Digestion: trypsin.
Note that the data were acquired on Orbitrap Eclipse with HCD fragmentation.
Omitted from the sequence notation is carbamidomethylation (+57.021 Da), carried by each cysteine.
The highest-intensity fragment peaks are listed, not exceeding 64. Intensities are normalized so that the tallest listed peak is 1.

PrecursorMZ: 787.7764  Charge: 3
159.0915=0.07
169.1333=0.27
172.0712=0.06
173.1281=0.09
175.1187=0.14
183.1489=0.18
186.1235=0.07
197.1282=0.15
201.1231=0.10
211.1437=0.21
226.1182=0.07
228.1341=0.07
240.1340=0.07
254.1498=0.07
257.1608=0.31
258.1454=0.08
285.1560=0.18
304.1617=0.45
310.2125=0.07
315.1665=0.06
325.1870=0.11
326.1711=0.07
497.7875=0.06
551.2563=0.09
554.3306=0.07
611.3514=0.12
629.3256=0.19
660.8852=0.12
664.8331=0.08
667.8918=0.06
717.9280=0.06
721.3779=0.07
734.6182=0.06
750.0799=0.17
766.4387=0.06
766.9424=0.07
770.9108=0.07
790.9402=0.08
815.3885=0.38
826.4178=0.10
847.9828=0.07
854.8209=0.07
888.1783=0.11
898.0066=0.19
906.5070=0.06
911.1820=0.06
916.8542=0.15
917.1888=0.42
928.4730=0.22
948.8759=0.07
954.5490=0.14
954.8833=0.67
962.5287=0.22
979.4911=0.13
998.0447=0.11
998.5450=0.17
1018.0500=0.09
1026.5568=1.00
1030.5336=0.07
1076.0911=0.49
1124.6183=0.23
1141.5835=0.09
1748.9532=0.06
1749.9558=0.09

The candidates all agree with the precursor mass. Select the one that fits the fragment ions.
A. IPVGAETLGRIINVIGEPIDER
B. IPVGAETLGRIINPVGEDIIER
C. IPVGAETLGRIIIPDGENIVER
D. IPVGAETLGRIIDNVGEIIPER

A. b and y ions that find a matching peak: 19 for A, 15 for B, 14 for C and 14 for D.

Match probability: 99%
Identified fragments:
169.1333: internal PV-CO
175.1187: y1
183.1489: a2
197.1282: internal PV
211.1437: b2
228.1341: internal IN
254.1498: internal PVG
304.1617: y2
310.2125: b3
315.1665: y5^2
325.1870: internal PVGA
326.1711: internal PID
497.7875: b10^2
554.3306: b11^2
629.3256: y5
667.8918: b13^2
750.0799: y21^3
790.9402: y14^2
815.3885: y7
898.0066: y16^2
928.4730: y8
962.5287: y17^2
998.0447: y18^2
998.5450: y18^2 M+1
1018.0500: y19-NH3^2
1026.5568: y19^2
1076.0911: y20^2
1124.6183: y21^2
1141.5835: y10